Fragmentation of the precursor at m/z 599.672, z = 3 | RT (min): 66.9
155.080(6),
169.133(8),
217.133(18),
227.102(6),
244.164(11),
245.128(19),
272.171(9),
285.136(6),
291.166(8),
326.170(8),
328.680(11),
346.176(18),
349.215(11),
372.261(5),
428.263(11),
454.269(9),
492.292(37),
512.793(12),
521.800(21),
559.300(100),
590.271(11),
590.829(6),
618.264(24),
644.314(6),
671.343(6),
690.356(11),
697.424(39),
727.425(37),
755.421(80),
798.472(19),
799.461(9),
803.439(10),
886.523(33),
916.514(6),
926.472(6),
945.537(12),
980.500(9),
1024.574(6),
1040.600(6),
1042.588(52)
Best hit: RLSAMPVPFTPEVKPK - 0.99
Modified residues: none; Elemental formula: C83H137N21O21S; Calculated monoisotopic mass: 1796.0019 Da; Explained intensity: 69%; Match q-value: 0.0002; Protein: High-mobility group nucleosome binding domain 5 (Hmgn5, G3I1P6); Location: 20-35; Termini: one end was not made by the enzyme; Order taken from the database: R1-A4, P11-V13, P15-K16
Fragment annotation:
217.13 internal-PF-CO
227.10 internal-PE
244.16 y2
245.13 internal-PF
326.17 internal-PEV
328.68 b6^2+
346.18 internal-PFT
349.22 y6^2+
372.26 y3
428.26 b4
512.79 y9-H2O^2+
521.80 y9^2+
559.30 b5
697.42 y6
727.43 a7
755.42 b7
798.47 y7
945.54 y8
1024.57 y9-H2O
1042.59 y9

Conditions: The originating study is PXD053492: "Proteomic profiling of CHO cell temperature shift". In terms of species, the sample is from Cricetulus griseus. Recorded for this sample: strain: CHO-K1 (monoclonal antibody producing); material: cells; medium: SFM-II; treatment: temperature shift to 31 °C. The protease here was trypsin. Instrument: Orbitrap Eclipse; fragmentation: HCD.